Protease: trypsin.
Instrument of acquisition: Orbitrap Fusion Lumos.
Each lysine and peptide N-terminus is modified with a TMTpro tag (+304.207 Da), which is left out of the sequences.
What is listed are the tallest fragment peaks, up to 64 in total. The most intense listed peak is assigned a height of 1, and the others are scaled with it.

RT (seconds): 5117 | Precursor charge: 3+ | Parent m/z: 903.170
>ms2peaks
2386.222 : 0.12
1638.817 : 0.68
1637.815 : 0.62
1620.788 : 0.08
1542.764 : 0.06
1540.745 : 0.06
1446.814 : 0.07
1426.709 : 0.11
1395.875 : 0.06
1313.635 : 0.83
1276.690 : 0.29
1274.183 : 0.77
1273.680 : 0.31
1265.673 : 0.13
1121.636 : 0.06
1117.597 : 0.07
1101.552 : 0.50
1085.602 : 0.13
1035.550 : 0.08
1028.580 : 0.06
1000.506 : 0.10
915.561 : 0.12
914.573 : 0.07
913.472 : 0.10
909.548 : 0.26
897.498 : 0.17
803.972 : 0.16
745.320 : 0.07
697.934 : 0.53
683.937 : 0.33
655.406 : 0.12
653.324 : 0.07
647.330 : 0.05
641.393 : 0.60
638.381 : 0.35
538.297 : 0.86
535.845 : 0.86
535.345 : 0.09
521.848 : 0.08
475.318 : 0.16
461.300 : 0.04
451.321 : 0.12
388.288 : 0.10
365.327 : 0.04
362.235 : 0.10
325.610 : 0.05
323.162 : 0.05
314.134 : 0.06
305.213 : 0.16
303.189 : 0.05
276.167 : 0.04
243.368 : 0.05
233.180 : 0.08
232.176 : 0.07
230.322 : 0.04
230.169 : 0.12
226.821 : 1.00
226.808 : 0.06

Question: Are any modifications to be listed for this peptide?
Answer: None.

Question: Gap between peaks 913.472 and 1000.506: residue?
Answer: The observed gap, 87.034, agrees with the residue mass of serine (S), 87.032.

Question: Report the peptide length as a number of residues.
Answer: It has 18 residues.

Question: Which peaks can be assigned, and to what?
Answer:
y2 276.167
cleaved tag 305.213
PDT internal 314.134
b1 362.235
b2 475.318
b4^2 535.845
y4 538.297
b3 638.381
b6^2 641.393
y5 653.324
b7^2 697.934
b9^2 803.972
parent-NH3^3 897.498
y7 913.472
y8 1000.506
b14^2 1085.602
y9 1101.552
y11 1313.635
y12 1426.709
y14-NH3 1620.788
y14 1637.815
y14+i 1638.817

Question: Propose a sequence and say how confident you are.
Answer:
* GLYKPNLPDTSFLDYVTR [99%]

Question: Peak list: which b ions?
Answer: b1, b2, b3, b4, b6, b7, b9 and b14.

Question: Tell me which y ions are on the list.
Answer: y2, y4, y5, y7, y8, y9, y11, y12 and y14.

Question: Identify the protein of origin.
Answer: Aerobactin siderophore biosynthesis protein iucA (iucA, Q6MMQ0), residues 523 to 540.